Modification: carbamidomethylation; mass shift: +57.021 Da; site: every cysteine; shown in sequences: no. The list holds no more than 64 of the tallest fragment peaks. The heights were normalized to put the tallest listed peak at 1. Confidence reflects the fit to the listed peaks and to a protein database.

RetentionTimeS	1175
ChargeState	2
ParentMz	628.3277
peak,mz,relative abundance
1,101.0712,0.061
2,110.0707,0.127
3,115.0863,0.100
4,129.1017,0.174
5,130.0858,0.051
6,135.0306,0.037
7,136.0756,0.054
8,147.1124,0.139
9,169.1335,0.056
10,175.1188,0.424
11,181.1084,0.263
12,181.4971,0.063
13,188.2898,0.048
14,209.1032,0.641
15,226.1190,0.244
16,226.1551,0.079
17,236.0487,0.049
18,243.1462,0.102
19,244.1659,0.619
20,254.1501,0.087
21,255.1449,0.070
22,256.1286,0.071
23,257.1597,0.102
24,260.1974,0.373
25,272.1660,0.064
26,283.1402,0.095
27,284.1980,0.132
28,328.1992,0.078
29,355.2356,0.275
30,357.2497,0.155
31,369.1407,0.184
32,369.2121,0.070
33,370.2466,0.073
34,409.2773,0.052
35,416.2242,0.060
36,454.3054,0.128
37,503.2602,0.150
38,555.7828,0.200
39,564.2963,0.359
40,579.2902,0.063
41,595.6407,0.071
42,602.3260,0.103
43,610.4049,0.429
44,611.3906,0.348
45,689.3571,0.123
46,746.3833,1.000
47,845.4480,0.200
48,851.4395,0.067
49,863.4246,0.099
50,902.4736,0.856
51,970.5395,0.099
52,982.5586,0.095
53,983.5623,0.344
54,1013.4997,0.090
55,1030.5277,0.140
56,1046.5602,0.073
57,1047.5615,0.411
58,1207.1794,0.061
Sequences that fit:
1. AGPQGVGSVSGSPR, probability 0.90
Chemical formula: C51H86N18O19; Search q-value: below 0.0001; Organism: Toxoplasma gondii; Measured neutral mass: 1254.641 Da; Order not fixed by the main ion series: A1-G2, G11-P13
Annotated peaks:
175.1188 → y1
416.2242 → y4
503.2602 → y5
602.3260 → y6
689.3571 → y7
746.3833 → y8
845.4480 → y9
902.4736 → y10
1030.5277 → y11
564.2963 → y12²⁺
226.1190 → b3
255.1449 → y2-NH3
1013.4997 → y11-NH3
555.7828 → y12-NH3²⁺
101.0712 → a2
283.1402 → GPQ internal

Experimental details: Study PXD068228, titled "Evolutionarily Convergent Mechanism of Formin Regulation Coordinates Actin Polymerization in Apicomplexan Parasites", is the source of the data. This one is from Toxoplasma gondii ME49. Recorded for this sample: strain: ME49; extract: in-gel tryptic digest. The proteins underwent trypsin digestion. Instrument for these spectra: Orbitrap Eclipse.